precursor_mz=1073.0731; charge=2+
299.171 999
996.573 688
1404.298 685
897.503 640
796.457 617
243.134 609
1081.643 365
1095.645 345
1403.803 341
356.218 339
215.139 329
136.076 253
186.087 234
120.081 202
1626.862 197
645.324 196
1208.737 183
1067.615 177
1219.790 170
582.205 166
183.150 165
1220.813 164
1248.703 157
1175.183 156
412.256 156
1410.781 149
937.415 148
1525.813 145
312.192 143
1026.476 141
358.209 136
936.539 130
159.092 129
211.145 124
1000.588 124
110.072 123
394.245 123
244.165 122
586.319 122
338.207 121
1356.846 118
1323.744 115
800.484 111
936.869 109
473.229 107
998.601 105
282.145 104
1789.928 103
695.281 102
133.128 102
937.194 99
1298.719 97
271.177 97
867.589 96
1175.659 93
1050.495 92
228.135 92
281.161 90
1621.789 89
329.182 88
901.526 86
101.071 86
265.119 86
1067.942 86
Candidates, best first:
1. ELIYTDSDLVVTPIIDNPK (99%)
Mods: none; Elemental formula: C97H157N21O33; Explained intensity: 46%; Source protein: Serine/threonine-protein kinase ULK4 (ULK4, Q96C45); Residues: 411-429; Species: Homo sapiens; Observed mass: 2144.132 Da
Ion assignments: {"Imm-Y": 136.076, "int PI-CO": 183.150, "int PI": 211.145, "a2": 215.139, "b2": 243.134, "y2": 244.165, "int YT": 265.119, "int TPI": 312.192, "b3-H2O": 338.207, "b3": 356.218, "y3": 358.209, "y5": 586.319, "y7": 796.457, "y8": 897.503, "b8": 937.415, "y9": 996.573, "b9": 1050.495, "y10": 1095.645, "y11": 1208.737, "y12": 1323.744, "y13": 1410.781, "y14": 1525.813, "y15": 1626.862, "y16": 1789.928}

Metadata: Sample from Homo sapiens. Triplex SILAC-labelled cells treated with DMSO or lenalidomide; lysates digested, either anti-K-ε-GG (diGly) peptide enrichment or whole proteome; basic reversed-phase fractionation; LC-MS/MS on Q Exactive. Conditions of this sample: extract: whole proteome; method: triplex SILAC (light/medium/heavy), basic reversed-phase fractionation, Q Exactive; silac mix: light DMSO, medium lenalidomide 1 uM, heavy lenalidomide 10 uM; fraction: 03. Peptides were generated by digestion with trypsin. Fragmentation method: HCD.